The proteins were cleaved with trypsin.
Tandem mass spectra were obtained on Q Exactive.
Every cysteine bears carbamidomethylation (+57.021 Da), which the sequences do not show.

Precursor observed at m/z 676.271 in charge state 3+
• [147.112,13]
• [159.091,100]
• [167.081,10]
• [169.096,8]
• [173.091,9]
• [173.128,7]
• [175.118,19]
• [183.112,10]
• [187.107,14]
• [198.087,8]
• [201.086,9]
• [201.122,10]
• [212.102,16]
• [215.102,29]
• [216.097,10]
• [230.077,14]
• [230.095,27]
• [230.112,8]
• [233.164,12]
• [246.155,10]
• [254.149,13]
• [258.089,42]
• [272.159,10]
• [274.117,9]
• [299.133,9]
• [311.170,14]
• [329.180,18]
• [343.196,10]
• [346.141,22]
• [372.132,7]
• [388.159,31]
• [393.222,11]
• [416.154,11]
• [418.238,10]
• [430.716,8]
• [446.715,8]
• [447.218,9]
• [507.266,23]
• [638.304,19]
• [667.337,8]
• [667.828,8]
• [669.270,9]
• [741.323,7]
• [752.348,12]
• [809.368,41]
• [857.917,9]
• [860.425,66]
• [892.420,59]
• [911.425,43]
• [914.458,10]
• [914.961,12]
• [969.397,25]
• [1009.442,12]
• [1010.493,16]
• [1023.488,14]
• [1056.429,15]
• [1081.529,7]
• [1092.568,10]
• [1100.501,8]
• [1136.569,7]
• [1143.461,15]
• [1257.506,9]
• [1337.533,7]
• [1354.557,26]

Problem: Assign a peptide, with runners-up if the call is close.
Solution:
1. GGDWPCPNSSCGNMNFAR (prob. 0.99)

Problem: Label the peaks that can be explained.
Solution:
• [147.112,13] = ?
• [159.091,100] = immonium W
• [167.081,10] = ?
• [169.096,8] = ?
• [173.091,9] = ?
• [173.128,7] = ?
• [175.118,19] = y1
• [183.112,10] = ?
• [187.107,14] = ?
• [198.087,8] = ?
• [201.086,9] = ?
• [201.122,10] = ?
• [212.102,16] = ?
• [215.102,29] = ?
• [216.097,10] = ?
• [230.077,14] = b3
• [230.095,27] = ?
• [230.112,8] = ?
• [233.164,12] = ?
• [246.155,10] = y2
• [254.149,13] = ?
• [258.089,42] = ?
• [272.159,10] = ?
• [274.117,9] = ?
• [299.133,9] = internal-PNS
• [311.170,14] = ?
• [329.180,18] = ?
• [343.196,10] = ?
• [346.141,22] = ?
• [372.132,7] = internal-CPN
• [388.159,31] = a4
• [393.222,11] = y3
• [416.154,11] = b4
• [418.238,10] = ?
• [430.716,8] = ?
• [446.715,8] = ?
• [447.218,9] = ?
• [507.266,23] = y4
• [638.304,19] = y5
• [667.337,8] = ?
• [667.828,8] = ?
• [669.270,9] = y12-NH3++
• [741.323,7] = ?
• [752.348,12] = y6
• [809.368,41] = y7
• [857.917,9] = ?
• [860.425,66] = ?
• [892.420,59] = ?
• [911.425,43] = ?
• [914.458,10] = ?
• [914.961,12] = ?
• [969.397,25] = y8
• [1009.442,12] = ?
• [1010.493,16] = ?
• [1023.488,14] = ?
• [1056.429,15] = y9
• [1081.529,7] = ?
• [1092.568,10] = ?
• [1100.501,8] = ?
• [1136.569,7] = ?
• [1143.461,15] = y10
• [1257.506,9] = y11
• [1337.533,7] = y12-NH3
• [1354.557,26] = y12
Apparently also in the isolation window: LSAAVGLCDTAFK [z=2] - y1 147.112, b2 201.122, b3 272.159, b4 343.196, y6 741.323, y8 911.425, y9 1010.493, y10 1081.529